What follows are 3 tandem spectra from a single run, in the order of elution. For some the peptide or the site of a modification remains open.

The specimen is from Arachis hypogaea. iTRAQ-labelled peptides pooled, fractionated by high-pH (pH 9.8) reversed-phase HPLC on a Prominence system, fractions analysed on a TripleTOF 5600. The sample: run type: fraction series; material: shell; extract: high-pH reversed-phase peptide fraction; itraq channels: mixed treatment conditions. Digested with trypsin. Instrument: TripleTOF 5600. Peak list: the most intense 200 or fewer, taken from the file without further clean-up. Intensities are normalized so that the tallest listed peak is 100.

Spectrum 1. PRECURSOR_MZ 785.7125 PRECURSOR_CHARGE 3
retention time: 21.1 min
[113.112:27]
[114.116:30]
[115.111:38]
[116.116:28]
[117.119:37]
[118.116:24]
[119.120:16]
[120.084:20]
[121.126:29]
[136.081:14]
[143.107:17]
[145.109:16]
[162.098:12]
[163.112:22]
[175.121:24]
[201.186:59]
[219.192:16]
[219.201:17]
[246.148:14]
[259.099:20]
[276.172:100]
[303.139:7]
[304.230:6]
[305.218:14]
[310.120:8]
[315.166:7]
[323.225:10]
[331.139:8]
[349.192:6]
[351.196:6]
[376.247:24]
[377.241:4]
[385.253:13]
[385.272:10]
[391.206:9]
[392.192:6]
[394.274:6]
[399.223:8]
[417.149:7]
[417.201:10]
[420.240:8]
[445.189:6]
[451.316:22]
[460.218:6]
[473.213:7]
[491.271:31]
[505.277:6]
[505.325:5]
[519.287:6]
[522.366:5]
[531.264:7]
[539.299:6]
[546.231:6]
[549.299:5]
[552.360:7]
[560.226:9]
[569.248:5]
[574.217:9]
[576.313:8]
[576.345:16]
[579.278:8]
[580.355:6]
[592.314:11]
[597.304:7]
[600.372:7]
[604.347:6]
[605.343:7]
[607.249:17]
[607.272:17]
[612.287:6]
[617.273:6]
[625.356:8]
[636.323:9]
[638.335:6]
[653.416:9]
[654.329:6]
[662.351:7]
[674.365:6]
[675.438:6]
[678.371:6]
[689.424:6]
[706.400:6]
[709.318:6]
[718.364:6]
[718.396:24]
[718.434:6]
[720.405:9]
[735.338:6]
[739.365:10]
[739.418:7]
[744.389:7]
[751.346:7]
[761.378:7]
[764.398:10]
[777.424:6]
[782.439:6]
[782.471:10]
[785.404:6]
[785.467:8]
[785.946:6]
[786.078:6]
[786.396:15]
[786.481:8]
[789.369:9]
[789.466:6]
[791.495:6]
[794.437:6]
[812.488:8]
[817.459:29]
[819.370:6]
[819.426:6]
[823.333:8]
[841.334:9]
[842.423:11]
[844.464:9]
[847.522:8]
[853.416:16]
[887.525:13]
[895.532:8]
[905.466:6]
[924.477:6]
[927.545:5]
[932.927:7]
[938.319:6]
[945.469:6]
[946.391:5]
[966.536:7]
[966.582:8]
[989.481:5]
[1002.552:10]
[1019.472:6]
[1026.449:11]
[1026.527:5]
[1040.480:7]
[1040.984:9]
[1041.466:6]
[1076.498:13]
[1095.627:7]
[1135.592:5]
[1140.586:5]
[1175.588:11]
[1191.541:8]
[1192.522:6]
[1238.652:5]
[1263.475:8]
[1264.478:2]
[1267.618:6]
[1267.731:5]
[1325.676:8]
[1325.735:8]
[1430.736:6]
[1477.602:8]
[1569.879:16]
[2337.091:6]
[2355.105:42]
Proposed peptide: (+304.21)-ADLNVPLDDNQNITDDTR and a sodium ion in place of a proton (+21.982 Da), position not fixed by the fragments (confidence 0.90)
Observed mass: 2354.116 Da
Annotation: 113.112 reporter ion; 114.116 reporter ion; 115.111 reporter ion; 116.116 reporter ion; 117.119 reporter ion; 118.116 reporter ion; 119.120 reporter ion; 175.121 y1; 276.172 y2; 376.247 b1; 445.189 int. ITDD; 473.213 y8-NH3²⁺; 491.271 b2; 604.347 b3; 607.249 y10²⁺; 607.272 y5; 718.396 b4; 789.466 a5; 817.459 b5; 819.370 y14²⁺; 932.927 y16²⁺; 1076.498 y9; 2355.105 prec

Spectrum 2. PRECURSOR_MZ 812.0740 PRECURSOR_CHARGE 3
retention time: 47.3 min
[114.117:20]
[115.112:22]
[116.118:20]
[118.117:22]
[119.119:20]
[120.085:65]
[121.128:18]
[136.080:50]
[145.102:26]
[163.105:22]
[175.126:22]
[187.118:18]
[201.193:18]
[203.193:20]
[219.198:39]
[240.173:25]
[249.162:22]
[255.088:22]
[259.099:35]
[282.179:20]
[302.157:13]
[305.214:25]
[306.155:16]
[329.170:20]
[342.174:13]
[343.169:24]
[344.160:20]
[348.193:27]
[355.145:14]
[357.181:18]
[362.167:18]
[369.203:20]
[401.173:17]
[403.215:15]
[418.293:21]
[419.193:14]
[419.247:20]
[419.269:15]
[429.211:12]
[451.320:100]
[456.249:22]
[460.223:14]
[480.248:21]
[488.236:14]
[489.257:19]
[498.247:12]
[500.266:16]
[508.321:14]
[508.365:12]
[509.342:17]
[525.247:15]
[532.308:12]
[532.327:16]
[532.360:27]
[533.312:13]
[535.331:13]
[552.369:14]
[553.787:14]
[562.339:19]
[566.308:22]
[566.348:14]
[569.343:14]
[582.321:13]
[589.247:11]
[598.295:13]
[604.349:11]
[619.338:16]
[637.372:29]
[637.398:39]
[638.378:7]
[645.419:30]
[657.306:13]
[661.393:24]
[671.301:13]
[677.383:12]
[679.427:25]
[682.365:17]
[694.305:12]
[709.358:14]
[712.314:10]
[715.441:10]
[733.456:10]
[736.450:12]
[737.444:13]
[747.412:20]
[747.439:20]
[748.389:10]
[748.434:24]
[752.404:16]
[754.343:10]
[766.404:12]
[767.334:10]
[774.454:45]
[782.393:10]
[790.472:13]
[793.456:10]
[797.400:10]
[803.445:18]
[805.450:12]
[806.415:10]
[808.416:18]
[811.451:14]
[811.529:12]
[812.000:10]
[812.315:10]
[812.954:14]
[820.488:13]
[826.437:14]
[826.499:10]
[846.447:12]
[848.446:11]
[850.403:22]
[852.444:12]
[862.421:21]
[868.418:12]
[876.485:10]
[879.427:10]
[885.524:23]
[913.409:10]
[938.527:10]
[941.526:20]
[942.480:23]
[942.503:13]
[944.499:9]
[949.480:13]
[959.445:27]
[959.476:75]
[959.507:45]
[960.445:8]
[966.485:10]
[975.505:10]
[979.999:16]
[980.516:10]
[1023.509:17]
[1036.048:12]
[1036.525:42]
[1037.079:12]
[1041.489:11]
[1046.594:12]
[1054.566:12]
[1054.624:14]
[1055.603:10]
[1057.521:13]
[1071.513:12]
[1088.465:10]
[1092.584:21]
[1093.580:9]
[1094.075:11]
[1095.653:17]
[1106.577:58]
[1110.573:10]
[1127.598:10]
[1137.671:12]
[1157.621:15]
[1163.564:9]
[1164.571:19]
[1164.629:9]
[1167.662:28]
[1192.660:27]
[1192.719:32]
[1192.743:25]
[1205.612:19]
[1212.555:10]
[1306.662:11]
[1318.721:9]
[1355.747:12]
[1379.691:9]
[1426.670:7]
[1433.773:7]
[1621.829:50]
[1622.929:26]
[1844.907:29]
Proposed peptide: IYAAFGSSAPYTVFPDSQPFLR (confidence 0.80)
Observed mass: 2433.200 Da
Annotation: 114.117 reporter ion; 115.112 reporter ion; 116.118 reporter ion; 118.117 reporter ion; 119.119 reporter ion; 249.162 a2; 348.193 b3; 480.248 y8²⁺; 532.327 y4; 553.787 y9²⁺; 566.308 b5; 747.412 y6; 797.400 b8; 806.415 prec-NH3³⁺; 850.403 b9-H2O; 868.418 b9; 942.480 y8-NH3; 959.507 y8; 1106.577 y9; 1205.612 y10; 1306.662 y11

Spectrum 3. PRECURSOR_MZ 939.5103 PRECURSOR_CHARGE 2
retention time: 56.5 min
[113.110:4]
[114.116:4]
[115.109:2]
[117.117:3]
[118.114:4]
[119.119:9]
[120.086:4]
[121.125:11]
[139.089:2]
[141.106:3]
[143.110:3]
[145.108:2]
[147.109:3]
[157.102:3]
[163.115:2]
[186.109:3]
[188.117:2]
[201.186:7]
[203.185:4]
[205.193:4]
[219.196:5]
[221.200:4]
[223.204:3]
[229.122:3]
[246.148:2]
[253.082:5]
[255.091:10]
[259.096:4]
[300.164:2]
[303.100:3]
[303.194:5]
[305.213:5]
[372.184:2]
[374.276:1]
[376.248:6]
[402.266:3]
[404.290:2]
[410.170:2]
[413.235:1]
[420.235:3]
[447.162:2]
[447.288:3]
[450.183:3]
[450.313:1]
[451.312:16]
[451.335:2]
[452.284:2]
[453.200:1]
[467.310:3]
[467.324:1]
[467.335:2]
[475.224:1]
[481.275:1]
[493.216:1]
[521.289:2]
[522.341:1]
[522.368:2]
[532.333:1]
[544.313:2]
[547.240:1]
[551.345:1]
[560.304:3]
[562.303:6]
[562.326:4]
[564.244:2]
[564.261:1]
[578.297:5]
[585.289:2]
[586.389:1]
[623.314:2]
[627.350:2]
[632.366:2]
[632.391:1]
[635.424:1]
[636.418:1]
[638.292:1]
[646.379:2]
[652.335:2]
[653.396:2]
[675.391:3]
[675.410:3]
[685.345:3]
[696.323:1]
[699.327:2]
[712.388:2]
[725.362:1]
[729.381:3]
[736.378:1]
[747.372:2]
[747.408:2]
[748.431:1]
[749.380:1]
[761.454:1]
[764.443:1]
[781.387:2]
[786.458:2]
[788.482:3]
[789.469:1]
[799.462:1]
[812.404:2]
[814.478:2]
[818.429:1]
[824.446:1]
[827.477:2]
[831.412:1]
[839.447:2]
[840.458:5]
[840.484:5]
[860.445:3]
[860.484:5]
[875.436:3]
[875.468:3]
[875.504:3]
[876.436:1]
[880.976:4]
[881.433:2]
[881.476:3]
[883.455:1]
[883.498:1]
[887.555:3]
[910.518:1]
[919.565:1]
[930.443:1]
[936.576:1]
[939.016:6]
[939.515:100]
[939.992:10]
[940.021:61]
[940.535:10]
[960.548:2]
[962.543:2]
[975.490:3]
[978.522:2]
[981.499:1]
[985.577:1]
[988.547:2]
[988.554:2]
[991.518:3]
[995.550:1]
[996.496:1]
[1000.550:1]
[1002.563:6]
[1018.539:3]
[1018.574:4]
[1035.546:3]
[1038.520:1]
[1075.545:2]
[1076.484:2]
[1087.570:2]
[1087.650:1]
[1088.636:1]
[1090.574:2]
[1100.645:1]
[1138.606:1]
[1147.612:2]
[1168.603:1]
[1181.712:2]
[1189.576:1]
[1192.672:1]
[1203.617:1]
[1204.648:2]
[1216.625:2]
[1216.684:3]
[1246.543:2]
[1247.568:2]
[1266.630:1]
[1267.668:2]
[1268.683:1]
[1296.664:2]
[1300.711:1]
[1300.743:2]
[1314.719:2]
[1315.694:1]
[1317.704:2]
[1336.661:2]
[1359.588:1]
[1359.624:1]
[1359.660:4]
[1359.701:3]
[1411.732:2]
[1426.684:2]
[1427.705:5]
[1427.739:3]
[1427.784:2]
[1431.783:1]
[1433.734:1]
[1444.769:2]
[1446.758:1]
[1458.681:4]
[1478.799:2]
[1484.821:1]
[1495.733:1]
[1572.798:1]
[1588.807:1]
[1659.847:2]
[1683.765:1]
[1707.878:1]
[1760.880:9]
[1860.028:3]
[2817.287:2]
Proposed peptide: (+304.21)-AADLLDDFFDK(+304.21) (confidence 0.75)
Observed mass: 1877.006 Da
Annotation: 113.110 reporter ion; 114.116 reporter ion; 115.109 reporter ion; 117.117 reporter ion; 118.114 reporter ion; 119.119 reporter ion; 305.213 tag ion; 376.248 b1; 447.288 b2; 451.312 y1; 562.303 b3; 675.391 b4; 788.482 b5; 860.484 y4; 975.490 y5; 1018.539 b7; 1147.612 b8-H2O; 1203.617 y7; 1427.705 b10